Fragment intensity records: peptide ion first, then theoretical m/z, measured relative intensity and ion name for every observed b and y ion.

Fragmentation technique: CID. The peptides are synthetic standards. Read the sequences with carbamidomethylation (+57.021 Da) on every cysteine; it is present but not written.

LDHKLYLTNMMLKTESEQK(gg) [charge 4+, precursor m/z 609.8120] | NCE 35
<peaks>
m/z 183.5922 intensité 2 "b3 2+"
m/z 195.1108 intensité 2 "y2 2+"
m/z 203.1236 intensité 2 "b5 3+"
m/z 229.1183 intensité 24 "b2"
m/z 257.4780 intensité 2 "b6 3+"
m/z 259.6321 intensité 1 "y3 2+"
m/z 261.1557 intensité 25 "y1"
m/z 295.1727 intensité 2 "b7 3+"
m/z 303.1481 intensité 1 "y4 2+"
m/z 359.5243 intensité 2 "y8 3+"
m/z 366.1772 intensité 5 "b3"
m/z 366.8696 intensité 5 "b9 3+"
m/z 385.7134 intensité 9 "b6 2+"
m/z 389.2143 intensité 14 "y2"
m/z 403.2044 intensité 2 "y9 3+"
m/z 410.5497 intensité 2 "b10 3+"
m/z 418.1932 intensité 3 "y6 2+"
m/z 442.2554 intensité 21 "b7 2+"
m/z 446.8846 intensité 7 "y10 3+"
m/z 454.2299 intensité 5 "b11 3+"
m/z 482.2407 intensité 8 "y7 2+"
m/z 484.8989 intensité 9 "y11 3+"
m/z 492.7793 intensité 16 "b8 2+"
m/z 494.2722 intensité 7 "b4"
m/z 518.2569 intensité 12 "y3"
m/z 534.6229 intensité 14 "b13 3+"
m/z 538.7828 intensité 17 "y8 2+"
m/z 549.8007 intensité 13 "b9 2+"
m/z 556.2761 intensité 6 "y13 3+"
m/z 568.3055 intensité 13 "b14 3+"
m/z 604.3030 intensité 1 "y9 2+"
m/z 615.3210 intensité 10 "b10 2+"
m/z 640.3304 intensité 4 "b16 3+"
m/z 648.3253 intensité 4 "y15 3+"
m/z 669.8232 intensité 24 "y10 2+"
m/z 680.8412 intensité 17 "b11 2+"
m/z 683.3445 intensité 35 "b17 3+"
m/z 691.0236 intensité 9 "y16 3+"
m/z 726.0308 intensité 18 "b18 3+"
m/z 726.8447 intensité 43 "y11 2+"
m/z 734.3315 intensité 8 "y5"
m/z 737.3832 intensité 62 "b12 2+"
m/z 770.4196 intensité 8 "b6"
m/z 775.0522 intensité 100 "y18 3+"
m/z 777.3685 intensité 29 "y12 2+"
m/z 801.4307 intensité 22 "b13 2+"
m/z 833.9106 intensité 8 "y13 2+"
m/z 835.3792 intensité 12 "y6"
m/z 851.9546 intensité 3 "b14 2+"
m/z 883.5036 intensité 10 "b7"
m/z 915.4423 intensité 8 "y14 2+"
m/z 916.4759 intensité 8 "b15 2+"
m/z 959.9919 intensité 7 "b16 2+"
m/z 963.4742 intensité 4 "y7"
m/z 971.9843 intensité 2 "y15 2+"
m/z 984.5513 intensité 5 "b8"
m/z 1024.5132 intensité 15 "b17 2+"
m/z 1076.5582 intensité 2 "y8"
m/z 1088.5425 intensité 1 "b18 2+"
m/z 1098.5942 intensité 1 "b9"
m/z 1229.6348 intensité 1 "b10"
</peaks>

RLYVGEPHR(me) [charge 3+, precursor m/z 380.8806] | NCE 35
<peaks>
m/z 163.6004 intensité 2 "y2 2+"
m/z 189.1346 intensité 9 "y1"
m/z 212.1268 intensité 78 "y3 2+"
m/z 266.6657 intensité 2 "b4 2+"
m/z 270.1924 intensité 3 "b2"
m/z 295.1765 intensité 4 "b5 2+"
m/z 305.1588 intensité 7 "y5 2+"
m/z 326.1935 intensité 19 "y2"
m/z 354.6930 intensité 8 "y6 2+"
m/z 359.6978 intensité 8 "b6 2+"
m/z 423.2463 intensité 100 "y3"
m/z 433.2558 intensité 29 "b3"
m/z 476.7536 intensité 3 "b8 2+"
m/z 532.3242 intensité 45 "b4"
m/z 552.2889 intensité 4 "y4"
m/z 589.3456 intensité 38 "b5"
m/z 609.3104 intensité 11 "y5"
m/z 718.3882 intensité 34 "b6"
</peaks>

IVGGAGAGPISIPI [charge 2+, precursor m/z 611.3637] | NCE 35
<peaks>
m/z 229.1547 intensité 49 "y2"
m/z 342.2387 intensité 3 "y3"
m/z 398.2398 intensité 2 "b5"
m/z 429.2708 intensité 2 "y4"
m/z 526.2984 intensité 4 "b7"
m/z 583.3198 intensité 9 "b8"
m/z 639.4076 intensité 1 "y6"
m/z 696.4291 intensité 3 "y7"
m/z 793.4567 intensité 8 "b10"
m/z 824.4876 intensité 1 "y9"
m/z 880.4887 intensité 3 "b11"
m/z 993.5728 intensité 100 "b12"
</peaks>

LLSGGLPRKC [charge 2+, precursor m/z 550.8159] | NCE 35
<peaks>
m/z 179.0485 intensité 2 "y1"
m/z 227.1754 intensité 9 "b2"
m/z 307.1435 intensité 2 "y2"
m/z 314.2074 intensité 3 "b3"
m/z 365.7051 intensité 1 "y6 2+"
m/z 394.2158 intensité 12 "y7 2+"
m/z 428.2504 intensité 7 "b5"
m/z 437.7318 intensité 100 "y8 2+"
m/z 461.7953 intensité 2 "b9 2+"
m/z 463.2446 intensité 3 "y3"
m/z 494.2738 intensité 18 "y9 2+"
m/z 541.3344 intensité 20 "b6"
m/z 560.2973 intensité 33 "y4"
m/z 638.3872 intensité 1 "b7"
m/z 673.3814 intensité 4 "y5"
m/z 730.4028 intensité 6 "y6"
m/z 787.4243 intensité 11 "y7"
m/z 874.4564 intensité 41 "y8"
m/z 922.5833 intensité 6 "b9"
</peaks>

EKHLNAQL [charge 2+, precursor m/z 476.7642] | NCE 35
<peaks>
m/z 258.1448 intensité 9 "b2"
m/z 260.1605 intensité 9 "y2"
m/z 331.1976 intensité 9 "y3"
m/z 411.2169 intensité 100 "b7 2+"
m/z 412.2429 intensité 27 "y7 2+"
m/z 445.2405 intensité 55 "y4"
m/z 508.2878 intensité 27 "b4"
m/z 622.3307 intensité 18 "b5"
m/z 693.3679 intensité 9 "b6"
m/z 695.3835 intensité 36 "y6"
</peaks>